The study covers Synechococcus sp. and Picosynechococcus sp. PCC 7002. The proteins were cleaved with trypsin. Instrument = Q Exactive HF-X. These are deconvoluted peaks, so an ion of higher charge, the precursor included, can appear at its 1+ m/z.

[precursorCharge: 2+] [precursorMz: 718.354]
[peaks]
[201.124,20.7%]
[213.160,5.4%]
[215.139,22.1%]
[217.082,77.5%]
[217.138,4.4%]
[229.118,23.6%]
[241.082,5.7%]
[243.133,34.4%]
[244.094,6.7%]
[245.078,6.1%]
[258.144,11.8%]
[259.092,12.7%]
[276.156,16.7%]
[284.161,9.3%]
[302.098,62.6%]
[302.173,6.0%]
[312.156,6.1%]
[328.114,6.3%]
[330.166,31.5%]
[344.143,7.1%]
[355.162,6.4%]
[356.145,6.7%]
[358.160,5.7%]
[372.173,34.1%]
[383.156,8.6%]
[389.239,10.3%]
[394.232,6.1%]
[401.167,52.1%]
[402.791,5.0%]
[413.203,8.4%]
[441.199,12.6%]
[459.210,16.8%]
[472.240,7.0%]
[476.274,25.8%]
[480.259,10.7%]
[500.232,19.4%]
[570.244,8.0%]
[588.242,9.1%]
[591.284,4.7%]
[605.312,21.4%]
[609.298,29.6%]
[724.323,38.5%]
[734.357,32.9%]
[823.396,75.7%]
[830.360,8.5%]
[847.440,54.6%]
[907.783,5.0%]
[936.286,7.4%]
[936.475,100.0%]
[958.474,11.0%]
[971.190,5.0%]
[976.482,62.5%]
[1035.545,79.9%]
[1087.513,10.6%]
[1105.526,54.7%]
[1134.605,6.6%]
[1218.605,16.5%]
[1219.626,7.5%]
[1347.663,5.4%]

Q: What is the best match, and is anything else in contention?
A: GDEVVIVDEFTGR
Conf.: 0.98

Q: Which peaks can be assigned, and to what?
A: 480.259: y4; 609.298: y5; 724.323: y6; 823.396: y7; 936.475: y8; 1035.545: y9; 1134.605: y10; 302.098: b3; 401.167: b4; 500.232: b5; 591.284: y5-H2O; 383.156: b4-H2O; 472.240: a5; 344.143: internal-DEV
Likely also present: TDLEELEESIEK, 2+, precursor 717.85. Ions: 217.082: b2; 276.156: y2; 330.166: b3; 389.239: y3; 459.210: b4; 476.274: y4; 605.312: y5; 734.357: y6; 847.440: y7; 976.482: y8; 1105.526: y9; 1218.605: y10